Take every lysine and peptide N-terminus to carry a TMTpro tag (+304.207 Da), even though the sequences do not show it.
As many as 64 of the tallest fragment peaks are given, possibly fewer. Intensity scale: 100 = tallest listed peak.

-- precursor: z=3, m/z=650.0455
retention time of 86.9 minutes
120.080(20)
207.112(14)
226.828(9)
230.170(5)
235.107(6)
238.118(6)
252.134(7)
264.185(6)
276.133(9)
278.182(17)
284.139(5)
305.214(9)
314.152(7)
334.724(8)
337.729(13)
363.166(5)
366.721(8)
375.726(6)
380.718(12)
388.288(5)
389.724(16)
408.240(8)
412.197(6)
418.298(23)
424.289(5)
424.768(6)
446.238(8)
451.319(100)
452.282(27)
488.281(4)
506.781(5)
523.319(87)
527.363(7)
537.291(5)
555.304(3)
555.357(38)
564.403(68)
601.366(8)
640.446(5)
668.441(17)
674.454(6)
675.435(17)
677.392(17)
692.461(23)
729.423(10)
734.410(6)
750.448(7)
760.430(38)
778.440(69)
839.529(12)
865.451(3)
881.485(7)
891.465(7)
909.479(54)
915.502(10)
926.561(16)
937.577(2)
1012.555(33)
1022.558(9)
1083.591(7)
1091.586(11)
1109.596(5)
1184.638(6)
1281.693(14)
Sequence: FAPGTMISFQLK (confidence 99%)
Modifications: only the fixed ones; Calculated mass: 1947.1149 Da; Mass error: -0.1 ppm; Matched intensity: 64%; Bond coverage: 10 of 11; Source protein: Cys/Met metabolism lyase (PLP-dependent) (Bd1386, Q6MN74); Residues: 333-344; Species: Bdellovibrio bacteriovorus; Observed mass: 1947.115 Da; Order not shown by the fragments: P3-G4
Identified fragments: 120.080: imm. F | 207.112: int SF-CO | 235.107: int SF | 276.133: int FQ | 305.214: cleaved tag | 363.166: int SFQ | 424.289: a1 | 451.319: y1 | 452.282: b1 | 523.319: b2 | 564.403: y2 | 674.454: y3-H2O | 675.435: y3-NH3 | 677.392: b4 | 692.461: y3 | 750.448: a5 | 760.430: b5-H2O | 778.440: b5 | 839.529: y4 | 881.485: a6 | 891.465: b6-H2O | 909.479: b6 | 926.561: y5 | 1022.558: b7 | 1091.586: b8-H2O | 1109.596: b8

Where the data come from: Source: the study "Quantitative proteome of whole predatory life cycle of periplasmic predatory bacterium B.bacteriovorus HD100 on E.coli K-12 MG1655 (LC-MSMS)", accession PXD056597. This one is from Bdellovibrio bacteriovorus HD100. Experimental condition: strain: HD100 and K-12 MG1655; material: cell pellet; genotype: wild type; medium: Ca/HEPES buffer. Protein digestion was performed with trypsin. The measurements were made on Orbitrap Fusion Lumos.